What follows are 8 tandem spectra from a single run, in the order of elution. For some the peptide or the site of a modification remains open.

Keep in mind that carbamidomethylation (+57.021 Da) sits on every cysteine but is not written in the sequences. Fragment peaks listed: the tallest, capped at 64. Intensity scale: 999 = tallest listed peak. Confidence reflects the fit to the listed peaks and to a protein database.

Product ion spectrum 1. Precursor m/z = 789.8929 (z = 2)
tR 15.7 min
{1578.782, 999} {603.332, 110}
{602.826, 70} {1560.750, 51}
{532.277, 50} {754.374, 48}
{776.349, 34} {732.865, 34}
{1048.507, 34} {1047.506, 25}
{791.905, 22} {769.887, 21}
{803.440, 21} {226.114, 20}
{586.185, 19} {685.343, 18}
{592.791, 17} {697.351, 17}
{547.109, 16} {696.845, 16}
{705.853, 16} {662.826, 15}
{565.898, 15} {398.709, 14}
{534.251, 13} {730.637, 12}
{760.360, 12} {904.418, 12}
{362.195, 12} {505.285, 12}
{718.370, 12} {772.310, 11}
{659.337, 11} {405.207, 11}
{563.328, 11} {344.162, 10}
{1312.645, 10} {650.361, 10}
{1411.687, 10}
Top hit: APTYVEDKNSGELR (0.90)
Formula: C67H107N19O25
Measured neutral mass: 1577.771 Da
Fragment assignments: 532.277 = b5; 696.845 = y12-18^2; 697.351 = y12-18^2 iso1; 705.853 = y12^2; 754.374 = y13^2; 776.349 = b7; 803.440 = y7; 1047.506 = y9; 1578.782 = p

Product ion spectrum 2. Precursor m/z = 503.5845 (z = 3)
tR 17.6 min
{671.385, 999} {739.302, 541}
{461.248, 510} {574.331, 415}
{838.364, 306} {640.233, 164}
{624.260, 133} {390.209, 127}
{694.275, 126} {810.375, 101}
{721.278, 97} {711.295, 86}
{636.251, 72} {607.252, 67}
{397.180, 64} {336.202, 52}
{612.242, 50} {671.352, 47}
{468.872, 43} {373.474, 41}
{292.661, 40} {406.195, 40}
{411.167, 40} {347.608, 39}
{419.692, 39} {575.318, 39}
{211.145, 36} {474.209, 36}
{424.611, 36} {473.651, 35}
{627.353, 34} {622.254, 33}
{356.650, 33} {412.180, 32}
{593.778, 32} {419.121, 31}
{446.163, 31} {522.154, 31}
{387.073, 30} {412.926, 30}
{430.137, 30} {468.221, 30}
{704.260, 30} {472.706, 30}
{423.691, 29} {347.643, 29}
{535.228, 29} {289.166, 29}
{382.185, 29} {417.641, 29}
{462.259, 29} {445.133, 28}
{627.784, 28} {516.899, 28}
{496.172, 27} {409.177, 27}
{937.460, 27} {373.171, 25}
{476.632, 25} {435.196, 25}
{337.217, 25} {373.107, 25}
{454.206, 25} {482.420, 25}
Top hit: VDGHTDNVPLAGTGR (0.90)
Formula: C62H101N21O23
Measured neutral mass: 1507.732 Da
Fragment assignments: 211.145 = PL internal; 390.209 = y4; 409.177 = b4; 419.692 = b8^2; 461.248 = y5; 468.221 = b9^2; 574.331 = y6; 607.252 = b6-18; 671.385 = y7; 739.302 = b7; 810.375 = a8; 838.364 = b8

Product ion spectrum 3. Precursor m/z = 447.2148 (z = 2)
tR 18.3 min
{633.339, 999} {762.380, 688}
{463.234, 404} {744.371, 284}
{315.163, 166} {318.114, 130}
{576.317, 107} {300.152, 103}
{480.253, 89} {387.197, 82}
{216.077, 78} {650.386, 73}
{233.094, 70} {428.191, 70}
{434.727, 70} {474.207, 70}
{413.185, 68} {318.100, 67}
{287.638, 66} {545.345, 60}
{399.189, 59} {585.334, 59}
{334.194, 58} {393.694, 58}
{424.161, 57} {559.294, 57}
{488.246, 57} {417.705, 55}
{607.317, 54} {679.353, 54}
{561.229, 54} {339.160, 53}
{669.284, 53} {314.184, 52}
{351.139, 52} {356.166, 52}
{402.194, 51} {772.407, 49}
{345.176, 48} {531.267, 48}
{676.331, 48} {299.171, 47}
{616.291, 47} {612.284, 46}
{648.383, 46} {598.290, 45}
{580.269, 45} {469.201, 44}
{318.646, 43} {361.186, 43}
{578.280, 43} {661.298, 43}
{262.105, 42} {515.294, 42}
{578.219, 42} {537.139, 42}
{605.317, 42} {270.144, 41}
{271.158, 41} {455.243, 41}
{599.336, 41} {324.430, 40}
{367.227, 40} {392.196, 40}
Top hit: MEGLMQGK (0.99)
Formula: C36H64N10O12S2
Measured neutral mass: 892.415 Da
Fragment assignments: 233.094 = a2; 314.184 = y3-18; 315.163 = y3-17; 318.114 = b3; 413.185 = b4-18; 463.234 = y4; 559.294 = y5-17; 576.317 = y5; 633.339 = y6; 744.371 = y7-18; 762.380 = y7

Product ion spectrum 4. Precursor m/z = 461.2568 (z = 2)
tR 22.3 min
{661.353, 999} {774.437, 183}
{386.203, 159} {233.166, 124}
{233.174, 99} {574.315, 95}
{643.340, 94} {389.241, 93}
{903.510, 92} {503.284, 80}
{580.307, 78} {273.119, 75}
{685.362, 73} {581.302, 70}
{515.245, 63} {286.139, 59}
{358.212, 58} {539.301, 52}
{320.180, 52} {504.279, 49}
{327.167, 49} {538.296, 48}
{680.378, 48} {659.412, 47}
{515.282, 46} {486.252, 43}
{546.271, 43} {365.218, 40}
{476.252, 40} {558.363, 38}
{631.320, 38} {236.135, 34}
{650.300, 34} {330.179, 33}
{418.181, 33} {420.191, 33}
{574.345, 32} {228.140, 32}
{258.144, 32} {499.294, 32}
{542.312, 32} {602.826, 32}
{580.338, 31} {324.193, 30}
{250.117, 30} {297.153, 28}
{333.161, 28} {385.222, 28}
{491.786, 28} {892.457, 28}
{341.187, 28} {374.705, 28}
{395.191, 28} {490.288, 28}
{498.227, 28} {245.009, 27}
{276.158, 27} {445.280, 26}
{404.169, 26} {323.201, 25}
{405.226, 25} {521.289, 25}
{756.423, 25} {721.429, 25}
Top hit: FISANIEK (0.99)
Formula: C42H68N10O13
Measured neutral mass: 920.499 Da
Fragment assignments: 233.166 = a2; 258.144 = y2-18; 273.119 = SAN internal; 276.158 = y2; 330.179 = b3-18; 386.203 = ISAN internal; 389.241 = y3; 486.252 = y4-17; 503.284 = y4; 574.315 = y5; 643.340 = y6-18; 661.353 = y6; 756.423 = y7-18; 774.437 = y7

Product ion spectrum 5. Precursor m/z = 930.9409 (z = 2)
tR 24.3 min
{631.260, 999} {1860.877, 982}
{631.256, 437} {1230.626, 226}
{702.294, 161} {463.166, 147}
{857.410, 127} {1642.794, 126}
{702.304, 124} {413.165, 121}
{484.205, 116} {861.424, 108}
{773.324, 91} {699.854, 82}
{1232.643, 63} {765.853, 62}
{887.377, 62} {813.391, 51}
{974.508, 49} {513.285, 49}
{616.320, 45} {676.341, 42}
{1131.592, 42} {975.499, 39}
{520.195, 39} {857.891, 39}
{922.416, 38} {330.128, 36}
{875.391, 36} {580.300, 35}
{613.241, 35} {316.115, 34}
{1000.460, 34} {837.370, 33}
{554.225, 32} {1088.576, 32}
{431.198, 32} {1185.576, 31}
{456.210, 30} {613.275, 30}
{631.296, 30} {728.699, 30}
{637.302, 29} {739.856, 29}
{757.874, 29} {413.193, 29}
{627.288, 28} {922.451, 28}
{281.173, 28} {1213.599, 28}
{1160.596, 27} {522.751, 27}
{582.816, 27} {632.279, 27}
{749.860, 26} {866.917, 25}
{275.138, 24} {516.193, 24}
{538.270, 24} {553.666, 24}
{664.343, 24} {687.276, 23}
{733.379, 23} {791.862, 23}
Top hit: IGGERYGQLNAAPADEAE (0.99)
Formula: C78H121N23O30
Measured neutral mass: 1859.867 Da
Fragment assignments: 316.115 = ADE internal; 330.128 = y3-18; 413.165 = PADE internal; 463.166 = y4; 484.205 = PADEA internal; 513.285 = b5; 516.193 = y5-18; 580.300 = b11^2; 613.241 = y6-18; 631.256 = y6; 664.343 = b13^2; 676.341 = b6; 699.854 = b14^2; 702.294 = y7; 773.324 = y8; 813.391 = b16-17^2; 837.370 = y16-17^2; 857.410 = b17^2; 861.424 = b8; 887.377 = y9; 922.416 = p-17^2; 974.508 = b9; 1000.460 = y10; 1213.599 = b12-17; 1230.626 = b12; 1642.794 = b16; 1860.877 = p

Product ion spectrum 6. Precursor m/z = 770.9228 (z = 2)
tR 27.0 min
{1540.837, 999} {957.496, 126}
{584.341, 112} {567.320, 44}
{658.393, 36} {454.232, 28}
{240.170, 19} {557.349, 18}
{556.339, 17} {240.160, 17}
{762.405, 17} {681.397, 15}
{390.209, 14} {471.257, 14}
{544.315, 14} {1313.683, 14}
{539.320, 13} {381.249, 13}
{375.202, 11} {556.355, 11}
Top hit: KVENLPSDAVLAER (0.90)
Formula: C66H113N19O23
Measured neutral mass: 1539.831 Da
Fragment assignments: 375.202 = y3; 454.232 = b4-17; 471.257 = b4; 567.320 = b5-17; 584.341 = b5; 658.393 = y6; 681.397 = b6; 762.405 = p-17^2; 957.496 = y9; 1313.683 = y12; 1540.837 = p

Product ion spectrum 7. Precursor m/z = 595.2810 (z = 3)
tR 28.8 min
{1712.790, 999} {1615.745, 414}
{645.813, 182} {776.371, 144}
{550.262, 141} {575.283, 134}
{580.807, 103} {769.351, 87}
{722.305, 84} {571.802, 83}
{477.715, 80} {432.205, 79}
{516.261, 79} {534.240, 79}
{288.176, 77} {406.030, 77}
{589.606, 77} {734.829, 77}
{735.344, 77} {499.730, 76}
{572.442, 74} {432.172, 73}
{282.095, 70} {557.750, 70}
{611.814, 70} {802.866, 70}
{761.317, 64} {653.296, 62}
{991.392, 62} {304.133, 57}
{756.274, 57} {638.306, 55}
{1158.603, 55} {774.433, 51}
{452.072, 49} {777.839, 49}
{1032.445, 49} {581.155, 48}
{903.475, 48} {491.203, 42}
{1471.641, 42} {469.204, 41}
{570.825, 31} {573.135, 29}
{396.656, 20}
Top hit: APFDMATM(+15.99)EADKEAIK (0.75); else APFDM(+15.99)ATMEADKEAIK (0.10)
The peaks do not settle the modification site.
Measured neutral mass: 1782.821 Da
Fragment assignments for the leading candidate: 288.176 = a3; 304.133 = MAT internal; 589.606 = p-17^3; 611.814 = y11^2; 734.829 = y13^2; 774.433 = y7; 903.475 = y8; 1158.603 = y11-64; 1615.745 = y14; 1712.790 = y15

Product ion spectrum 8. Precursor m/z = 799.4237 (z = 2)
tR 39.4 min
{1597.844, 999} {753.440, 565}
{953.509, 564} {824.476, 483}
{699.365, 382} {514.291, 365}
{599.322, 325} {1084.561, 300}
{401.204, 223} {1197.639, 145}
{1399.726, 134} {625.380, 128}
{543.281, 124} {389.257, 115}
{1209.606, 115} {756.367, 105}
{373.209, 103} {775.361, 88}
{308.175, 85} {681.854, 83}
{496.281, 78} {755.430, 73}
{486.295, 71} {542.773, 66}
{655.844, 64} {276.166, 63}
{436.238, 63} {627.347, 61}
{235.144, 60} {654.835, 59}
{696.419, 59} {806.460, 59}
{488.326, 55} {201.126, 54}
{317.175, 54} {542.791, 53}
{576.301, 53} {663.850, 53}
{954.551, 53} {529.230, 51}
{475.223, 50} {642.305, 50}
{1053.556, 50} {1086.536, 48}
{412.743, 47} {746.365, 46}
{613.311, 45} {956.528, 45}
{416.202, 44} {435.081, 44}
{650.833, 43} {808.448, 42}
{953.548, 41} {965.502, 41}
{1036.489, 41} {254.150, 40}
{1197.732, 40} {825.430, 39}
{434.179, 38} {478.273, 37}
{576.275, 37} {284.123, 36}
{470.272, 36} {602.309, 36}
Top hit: TVAELMEAGAHVITR (0.99)
Formula: C68H116N20O22S
Measured neutral mass: 1596.833 Da
Fragment assignments: 201.126 = b2; 254.150 = b3-18; 276.166 = y2; 308.175 = AHV internal; 373.209 = a4; 389.257 = y3; 401.204 = b4; 412.743 = y8^2; 486.295 = a5; 488.326 = y4; 496.281 = b5-18; 514.291 = b5; 542.791 = y10^2; 599.322 = y11^2; 625.380 = y5; 654.835 = y12-18^2; 663.850 = y12^2; 696.419 = y6; 699.365 = y13^2; 753.440 = y7; 756.367 = b7-18; 806.460 = y8-18; 824.476 = y8; 953.509 = y9; 1084.561 = y10; 1197.639 = y11; 1209.606 = b12; 1597.844 = p

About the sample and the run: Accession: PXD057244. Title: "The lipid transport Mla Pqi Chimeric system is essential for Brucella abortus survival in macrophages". organism=Brucella abortus. Sample conditions: material: cell lysate; extract: Strep-tag affinity pull-down of MpcA (MagStrep XT beads). Proteins were digested with trypsin. Analysis was carried out on timsTOF Pro.